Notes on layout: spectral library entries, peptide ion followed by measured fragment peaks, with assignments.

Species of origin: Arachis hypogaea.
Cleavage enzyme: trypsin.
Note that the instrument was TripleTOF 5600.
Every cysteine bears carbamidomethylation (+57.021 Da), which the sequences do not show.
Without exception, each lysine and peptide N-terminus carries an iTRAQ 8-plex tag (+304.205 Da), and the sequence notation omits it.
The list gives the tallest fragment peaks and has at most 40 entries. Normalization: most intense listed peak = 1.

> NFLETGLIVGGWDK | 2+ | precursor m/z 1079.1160
{143.103, 0.233}
{145.104, 0.183}
{147.107, 0.148}
{201.184, 0.467}
{203.182, 0.169}
{219.192, 0.455}
{221.198, 0.183}
{305.206, 0.177}
{419.255, 1.000} <b1+>
{451.303, 0.519}
{451.323, 0.786} <y1+>
{566.316, 0.716} <b2+>
{566.344, 0.497} <y2+>
{651.420, 0.149} <a3+>
{679.384, 0.163}
{679.418, 0.375} <b3+>
{808.442, 0.685} <b4+>
{808.467, 0.335}
{809.424, 0.141}
{866.442, 0.200}
{866.468, 0.670} <y5+>
{909.530, 0.235}
{965.514, 0.191}
{965.553, 0.226} <y6+>
{966.504, 0.319} <b6+>
{966.545, 0.409}
{1051.628, 0.171}
{1061.577, 0.149} <b7-H2O+>
{1070.588, 0.226} <parent-NH3++>
{1192.652, 0.198}
{1192.691, 0.616} <b8+>
{1192.724, 0.234}
{1248.711, 0.141} <y9+>
{1248.752, 0.134}
{1291.709, 0.161}
{1291.745, 0.240} <b9+>
{1291.802, 0.219}
{1348.771, 0.296} <b10+>
{1478.846, 0.141}
{2139.231, 0.395}
Est. probability: 99%

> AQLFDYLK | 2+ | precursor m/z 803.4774
{136.075, 0.093} <Y immonium>
{141.098, 0.048}
{143.101, 0.070}
{145.109, 0.047}
{175.122, 0.057}
{201.181, 0.133}
{203.184, 0.050}
{219.194, 0.086}
{221.193, 0.051}
{246.158, 0.081}
{255.087, 0.049}
{259.093, 0.081}
{305.214, 0.068} <cleaved tag>
{323.220, 0.046}
{376.252, 0.137} <b1+>
{418.294, 0.085}
{448.210, 0.045}
{451.312, 0.130} <y1+>
{451.328, 0.151}
{476.307, 0.045} <a2+>
{504.309, 0.077} <b2+>
{564.391, 0.056} <y2+>
{617.397, 0.109} <b3+>
{660.310, 0.060}
{727.456, 0.055} <y3+>
{824.435, 0.056}
{831.376, 0.056}
{879.494, 0.146} <b5+>
{937.469, 0.051}
{940.561, 0.088}
{974.487, 0.085}
{989.544, 0.064} <y5+>
{1042.562, 0.076} <b6+>
{1073.585, 0.044}
{1103.622, 0.048}
{1155.651, 0.044} <b7+>
{1301.714, 0.049}
{1301.755, 0.206}
{1387.762, 0.053}
{1605.943, 1.000} <parent+>
Est. probability: 99%

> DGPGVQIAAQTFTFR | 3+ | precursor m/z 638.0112
{110.071, 0.347}
{136.074, 0.468}
{138.035, 0.219}
{141.099, 0.354}
{143.103, 0.292}
{145.104, 0.345}
{147.110, 0.250}
{159.106, 0.366}
{160.089, 0.242}
{163.098, 0.242}
{175.121, 0.458} <y1+>
{201.184, 1.000}
{203.183, 0.260}
{219.185, 0.252}
{219.196, 0.566}
{221.198, 0.231}
{229.120, 0.259}
{255.086, 0.265}
{259.095, 0.262}
{305.214, 0.395} <cleaved tag>
{323.221, 0.280}
{404.282, 0.218}
{418.299, 0.302}
{420.231, 0.240}
{420.247, 0.315} <b1+>
{440.281, 0.230}
{451.304, 0.478}
{451.320, 0.757}
{451.336, 0.427}
{477.254, 0.385} <b2+>
{590.364, 0.229}
{631.320, 0.364}
{631.349, 0.292} <b4+>
{671.351, 0.240} <y5+>
{730.412, 0.361} <b5+>
{799.408, 0.229} <y6+>
{858.451, 0.333} <b6+>
{870.458, 0.245} <y7+>
{941.490, 0.365} <y8+>
{1272.762, 0.333}
Est. probability: 99%